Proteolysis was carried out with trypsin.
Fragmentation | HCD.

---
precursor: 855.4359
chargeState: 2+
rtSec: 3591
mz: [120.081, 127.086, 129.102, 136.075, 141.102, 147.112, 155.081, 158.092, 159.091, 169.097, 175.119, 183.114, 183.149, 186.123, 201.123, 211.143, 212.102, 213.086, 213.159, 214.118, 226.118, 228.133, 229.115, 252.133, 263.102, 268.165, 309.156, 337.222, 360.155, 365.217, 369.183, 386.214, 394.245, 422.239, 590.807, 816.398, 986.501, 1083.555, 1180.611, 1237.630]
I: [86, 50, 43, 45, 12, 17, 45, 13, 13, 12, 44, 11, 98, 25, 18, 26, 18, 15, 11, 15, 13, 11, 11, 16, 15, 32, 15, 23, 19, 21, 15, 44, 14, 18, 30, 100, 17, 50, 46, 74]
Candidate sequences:
1. FDPIGPPGLPGFEPNR	confident
Molecular formula: C80H116N20O22; Error: -0.0 ppm; Bonds covered: 9 of 15; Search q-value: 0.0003; Measured neutral mass: 1708.857 Da
Fragment ions: 175.12 is y1; 386.21 is y3; 816.40 is y7; 986.50 is y9; 1083.56 is y10; 1180.61 is y11; 590.81 is y11++; 1237.63 is y12; 263.10 is b2; 360.16 is b3; 158.09 is y1-NH3; 369.18 is y3-NH3; 127.09 is int GP-CO; 155.08 is int GP; 183.15 is int PI-CO; 211.14 is int PI; 212.10 is int PN; 213.09 is int DP; 252.13 is int GPP; 268.17 is int PIG; 309.16 is int GPPG; 365.22 is int PIGP; 422.24 is int PGLPG; 120.08 is imm F